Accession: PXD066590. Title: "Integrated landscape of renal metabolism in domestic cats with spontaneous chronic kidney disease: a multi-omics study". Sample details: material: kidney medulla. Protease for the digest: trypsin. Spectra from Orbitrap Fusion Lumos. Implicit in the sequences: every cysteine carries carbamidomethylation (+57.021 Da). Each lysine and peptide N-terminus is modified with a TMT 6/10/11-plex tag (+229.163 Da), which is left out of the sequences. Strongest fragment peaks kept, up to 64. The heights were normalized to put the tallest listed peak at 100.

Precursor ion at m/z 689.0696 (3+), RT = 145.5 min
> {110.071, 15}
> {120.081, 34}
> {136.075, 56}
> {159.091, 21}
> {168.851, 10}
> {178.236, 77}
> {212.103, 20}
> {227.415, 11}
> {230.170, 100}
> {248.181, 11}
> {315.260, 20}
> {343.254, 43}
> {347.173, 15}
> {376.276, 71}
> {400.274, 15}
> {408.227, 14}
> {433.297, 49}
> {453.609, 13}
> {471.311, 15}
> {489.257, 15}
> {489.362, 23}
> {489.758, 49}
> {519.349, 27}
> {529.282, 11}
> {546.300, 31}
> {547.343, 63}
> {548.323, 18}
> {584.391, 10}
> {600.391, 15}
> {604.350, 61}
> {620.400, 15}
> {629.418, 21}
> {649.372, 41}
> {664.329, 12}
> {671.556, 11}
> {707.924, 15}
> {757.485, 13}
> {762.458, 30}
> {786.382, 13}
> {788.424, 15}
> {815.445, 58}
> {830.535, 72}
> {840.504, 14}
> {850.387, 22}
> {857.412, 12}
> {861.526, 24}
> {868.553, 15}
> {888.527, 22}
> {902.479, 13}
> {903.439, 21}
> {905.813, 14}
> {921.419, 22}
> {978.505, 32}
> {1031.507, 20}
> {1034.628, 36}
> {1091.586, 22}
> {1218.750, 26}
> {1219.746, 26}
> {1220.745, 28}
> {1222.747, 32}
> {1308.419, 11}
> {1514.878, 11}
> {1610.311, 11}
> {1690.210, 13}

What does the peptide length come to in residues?
It has 15 residues.

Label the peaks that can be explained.
y1 +K 376.276 | y2 +G 433.297 | y3 +D 548.323 | y4 +T 649.372 | y5 +L 762.458 | y6 +V 861.526 | b4 604.350 | b6 +PN 815.445 | b7 +Y 978.505 | b8 +L 1091.586 | imm(Y) 136.075 | intact tag 230.170

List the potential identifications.
TSSVPNYLIVLTDGK (prob. 99%)

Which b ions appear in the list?
b4, b6, b7 and b8.